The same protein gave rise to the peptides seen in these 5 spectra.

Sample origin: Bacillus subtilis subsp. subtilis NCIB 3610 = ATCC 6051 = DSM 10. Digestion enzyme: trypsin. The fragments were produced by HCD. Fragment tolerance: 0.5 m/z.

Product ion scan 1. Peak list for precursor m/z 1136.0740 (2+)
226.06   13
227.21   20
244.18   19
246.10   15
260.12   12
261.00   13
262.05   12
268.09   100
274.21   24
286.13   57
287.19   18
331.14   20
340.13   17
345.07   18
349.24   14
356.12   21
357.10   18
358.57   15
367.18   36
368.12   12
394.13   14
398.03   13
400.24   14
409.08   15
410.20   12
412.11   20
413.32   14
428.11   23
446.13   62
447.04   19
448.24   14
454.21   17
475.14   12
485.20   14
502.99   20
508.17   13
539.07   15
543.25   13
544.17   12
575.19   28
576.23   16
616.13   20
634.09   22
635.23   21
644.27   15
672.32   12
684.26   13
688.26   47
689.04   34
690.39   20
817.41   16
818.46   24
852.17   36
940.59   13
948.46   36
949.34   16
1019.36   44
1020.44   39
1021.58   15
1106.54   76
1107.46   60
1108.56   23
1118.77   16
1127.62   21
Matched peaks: b3-H2O = 268.09 | y2 = 274.21 | b3 = 286.13 | y3 = 345.07 | b4-H2O = 367.18 | b4-H2O isotope = 368.12 | y4-H2O = 428.11 | y4 = 446.13 | y4 isotope = 447.04 | b5-H2O = 454.21 | y5 = 575.19 | b7 = 644.27 | y6 = 688.26 | y7 = 817.41 | y8 = 948.46 | y8 isotope = 949.34 | y9 = 1019.36 | y10 = 1106.54 | y10 isotope = 1107.46
Top candidate: VVSVSGDGGFLFSAMELETAVR
Confidence: confident

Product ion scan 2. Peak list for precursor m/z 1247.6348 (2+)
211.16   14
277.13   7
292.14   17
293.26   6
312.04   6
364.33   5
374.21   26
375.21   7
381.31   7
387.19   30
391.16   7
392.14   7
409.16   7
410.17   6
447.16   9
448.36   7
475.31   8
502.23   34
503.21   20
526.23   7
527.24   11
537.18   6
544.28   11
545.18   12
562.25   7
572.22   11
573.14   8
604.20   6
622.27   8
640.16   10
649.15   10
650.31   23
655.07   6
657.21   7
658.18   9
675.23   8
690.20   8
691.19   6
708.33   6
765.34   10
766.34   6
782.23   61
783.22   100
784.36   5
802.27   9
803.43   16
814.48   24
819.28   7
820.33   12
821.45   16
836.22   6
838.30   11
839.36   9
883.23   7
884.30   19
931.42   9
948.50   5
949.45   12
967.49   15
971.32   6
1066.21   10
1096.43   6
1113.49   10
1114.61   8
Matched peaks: y3 = 387.19 | y4 = 502.23 | b6 = 655.07 | b7-H2O = 708.33 | b15++ = 783.22 | y7 = 814.48 | b9 = 884.30 | y18++ = 949.45 | y20++ = 1066.21 | y10-NH3 = 1096.43 | y10 = 1113.49 | y10 isotope = 1114.61
Top candidate: YAESFGATGLRVESPDQLADVLR
Confidence: confident

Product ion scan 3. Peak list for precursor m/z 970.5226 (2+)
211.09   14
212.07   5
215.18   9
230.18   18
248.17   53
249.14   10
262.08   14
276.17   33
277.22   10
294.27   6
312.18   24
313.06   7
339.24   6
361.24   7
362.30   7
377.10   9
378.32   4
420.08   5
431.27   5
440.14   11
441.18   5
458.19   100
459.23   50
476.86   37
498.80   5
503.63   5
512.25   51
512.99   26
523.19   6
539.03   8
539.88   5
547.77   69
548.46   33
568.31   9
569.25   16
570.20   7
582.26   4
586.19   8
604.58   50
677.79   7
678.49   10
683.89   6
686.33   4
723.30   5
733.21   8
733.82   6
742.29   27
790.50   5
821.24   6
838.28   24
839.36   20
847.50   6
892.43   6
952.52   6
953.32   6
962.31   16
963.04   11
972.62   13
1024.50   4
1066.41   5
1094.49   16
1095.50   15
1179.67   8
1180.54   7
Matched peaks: a2 or y2-H2O = 230.18 | y2 = 248.17 | y3 = 361.24 | b3-H2O = 377.10 | y4-H2O = 440.14 | y4 = 458.19 | b8++ = 476.86 | b9++ = 512.25 | b4 = 523.19 | b10++ = 547.77 | y5-H2O = 568.31 | y5-NH3 = 569.25 | y5-NH3 isotope = 570.20 | a5 = 582.26 | y5 = 586.19 | b11++ = 604.58 | b6 = 723.30 | y6 = 733.21 | b7-NH3 = 821.24 | b7 = 838.28 | y16++ = 892.43 | b8 = 952.52 | parent-NH3++ = 962.31 | a10 = 1066.41 | b10 = 1094.49
Top candidate: RTHQSLDNAALFQPITK
Confidence: confident

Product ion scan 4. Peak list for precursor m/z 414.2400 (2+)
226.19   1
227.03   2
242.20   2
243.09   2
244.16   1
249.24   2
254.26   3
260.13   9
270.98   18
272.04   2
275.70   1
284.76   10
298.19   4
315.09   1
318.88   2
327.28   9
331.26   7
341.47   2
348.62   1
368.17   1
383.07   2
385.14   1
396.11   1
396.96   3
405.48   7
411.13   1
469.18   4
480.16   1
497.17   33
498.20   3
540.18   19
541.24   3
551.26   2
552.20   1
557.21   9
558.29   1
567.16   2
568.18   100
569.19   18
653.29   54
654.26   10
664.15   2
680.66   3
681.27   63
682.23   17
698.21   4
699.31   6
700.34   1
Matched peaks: y2 = 260.13 | b3 = 270.98 | b6++ = 284.76 | y3 = 331.26 | a5 = 469.18 | b5 = 497.17 | b5 isotope = 498.20 | y5-NH3 or a6 = 540.18 | b6-NH3 = 551.26 | y5 = 557.21 | y5 isotope = 558.29 | b6 = 568.18 | b6 isotope = 569.19 | a7 = 653.29 | b7 = 681.27 | b7 isotope = 682.23
Top candidate: GGRPEAIK
Confidence: confident

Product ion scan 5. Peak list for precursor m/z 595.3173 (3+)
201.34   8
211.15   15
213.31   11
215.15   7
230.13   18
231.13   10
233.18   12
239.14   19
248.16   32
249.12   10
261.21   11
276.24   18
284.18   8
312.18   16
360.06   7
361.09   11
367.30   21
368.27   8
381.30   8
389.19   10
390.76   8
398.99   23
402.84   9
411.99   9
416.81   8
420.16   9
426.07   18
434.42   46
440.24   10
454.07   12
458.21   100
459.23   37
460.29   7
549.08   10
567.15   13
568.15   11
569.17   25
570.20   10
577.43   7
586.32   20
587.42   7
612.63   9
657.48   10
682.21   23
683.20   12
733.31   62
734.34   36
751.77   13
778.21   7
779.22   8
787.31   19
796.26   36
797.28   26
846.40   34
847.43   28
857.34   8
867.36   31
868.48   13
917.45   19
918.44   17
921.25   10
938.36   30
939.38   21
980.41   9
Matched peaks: b2 = 239.14 | y2 = 248.16 | b5++ = 284.18 | y3 = 361.09 | y6++ = 367.30 | b8++ = 434.42 | y4-H2O = 440.24 | b4 = 454.07 | y4 = 458.21 | b5 = 567.15 | y5 = 586.32 | y5 isotope = 587.42 | b6 = 682.21 | b6 isotope = 683.20 | y6 = 733.31 | y6 isotope = 734.34 | b7-H2O = 778.21 | b7-NH3 = 779.22 | b7 = 796.26 | y7 = 846.40 | b8 = 867.36 | b8 isotope = 868.48 | y8 = 917.45 | b9 = 938.36 | b9 isotope = 939.38
Top candidate: THQSLDNAALFQPITK
Confidence: confident

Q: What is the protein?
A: Acetolactate synthase (alsS, Q04789).

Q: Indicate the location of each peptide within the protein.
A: RTHQSLDNAALFQPITK (120-136), THQSLDNAALFQPITK (121-136), GGRPEAIK (221-228), VVSVSGDGGFLFSAMELETAVR (444-465), YAESFGATGLRVESPDQLADVLR (507-529).

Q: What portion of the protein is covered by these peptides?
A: 70 of 570 amino acid residues (12%).